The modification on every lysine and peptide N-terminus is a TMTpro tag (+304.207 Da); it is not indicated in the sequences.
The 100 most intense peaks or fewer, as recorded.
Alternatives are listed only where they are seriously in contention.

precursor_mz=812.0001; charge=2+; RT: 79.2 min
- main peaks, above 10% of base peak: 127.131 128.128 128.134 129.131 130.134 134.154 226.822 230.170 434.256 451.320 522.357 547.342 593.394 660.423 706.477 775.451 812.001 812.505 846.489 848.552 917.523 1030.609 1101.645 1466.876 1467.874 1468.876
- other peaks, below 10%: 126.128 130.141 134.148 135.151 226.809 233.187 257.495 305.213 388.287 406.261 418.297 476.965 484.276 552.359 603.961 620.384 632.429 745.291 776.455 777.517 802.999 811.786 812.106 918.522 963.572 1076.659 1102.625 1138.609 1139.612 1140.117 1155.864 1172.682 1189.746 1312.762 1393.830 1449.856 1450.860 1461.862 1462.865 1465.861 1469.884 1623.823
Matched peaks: 451.320: y1 +K | 522.357: y2 +A | 593.394: y3 +A | 706.477: y4 +I | 777.517: y5 +A | 848.552: y6 +A | 963.572: y7 +D | 1076.659: y8 +L | 1189.746: y9 +L | 434.256: b1 +E | 547.342: b2 +L | 660.423: b3 +L | 775.451: b4 +D | 846.489: b5 +A | 917.523: b6 +A | 1030.609: b7 +I | 1101.645: b8 +A | 1172.682: b9 +A | 406.261: a1 | 632.429: a3 | 802.999: precursor-18^2 | 812.001: precursor^2 | 305.213: cleaved tag | 126.128: reporter ion | 127.131: reporter ion | 128.128: reporter ion | 128.134: reporter ion | 129.131: reporter ion | 130.134: reporter ion | 130.141: reporter ion | 134.148: reporter ion | 134.154: reporter ion | 135.151: reporter ion | 776.455: b4+i | 812.505: precursor^2+i | 918.522: b6+i
Best candidate: ELLDAAIAAK - 99%
Mods: only the fixed ones
Elemental formula: C61[13C]14H129N13[15N]4O21
Calculated mass: 1621.9900 Da
Precursor mass error: -2.7 ppm
Share of listed intensity explained: 77%
Bonds covered: 9 of 9
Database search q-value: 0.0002

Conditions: Digestion enzyme: trypsin. The spectra were recorded on Orbitrap Fusion Lumos.